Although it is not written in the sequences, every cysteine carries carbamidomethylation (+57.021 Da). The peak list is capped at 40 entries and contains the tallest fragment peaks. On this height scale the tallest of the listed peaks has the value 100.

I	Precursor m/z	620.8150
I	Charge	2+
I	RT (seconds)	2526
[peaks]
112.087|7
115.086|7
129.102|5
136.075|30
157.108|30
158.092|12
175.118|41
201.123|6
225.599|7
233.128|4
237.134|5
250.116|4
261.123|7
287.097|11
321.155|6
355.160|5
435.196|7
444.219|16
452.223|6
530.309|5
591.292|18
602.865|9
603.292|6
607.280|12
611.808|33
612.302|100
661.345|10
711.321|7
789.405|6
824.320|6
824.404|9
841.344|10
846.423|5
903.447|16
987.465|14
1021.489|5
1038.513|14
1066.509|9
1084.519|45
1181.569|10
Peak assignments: 175.118 y1 +R | 452.223 y4 +GGY | 711.321 y6 +MQ | 824.404 y7 +L | 987.465 y8 +Y | 1084.519 y9 +P | 530.309 b4 | 661.345 b5 +M | 789.405 b6 +Q | 846.423 b7 +G | 903.447 b8 +G | 1066.509 b9 +Y | 157.108 y1-18 | 158.092 y1-17 | 321.155 y2-17 | 435.196 y4-17 | 237.134 b2-17 | 1038.513 a9 | 611.808 precursor-18^2+ | 612.302 precursor-17^2+ | 233.128 int(PY-28) | 261.123 int(PY) | 112.087 imm R-17 | 136.075 imm Y
Call: RPYLMQGGYR
Conf.: 0.99
Lower-ranked matches: none
Modifications: none | Chemical formula: C55H85N17O14S | Monoisotopic mass: 1239.6183 Da | Error: -2.3 ppm | Share of listed intensity explained: 76% | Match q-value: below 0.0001 | Observed mass: 1239.615 Da | Residues whose order the peaks leave open: none

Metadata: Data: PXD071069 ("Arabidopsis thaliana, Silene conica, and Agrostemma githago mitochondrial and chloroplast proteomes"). Sample conditions: organism: Arabidopsis thaliana; strain: Col-0; material: purified chloroplasts from rosette leaves; time: about 9 weeks after sowing; medium: potting mix, short day (10 h light); extract: PreOmics iST lysis, S-trap tryptic digest. Digested with trypsin. Measured on Q Exactive HF (HCD).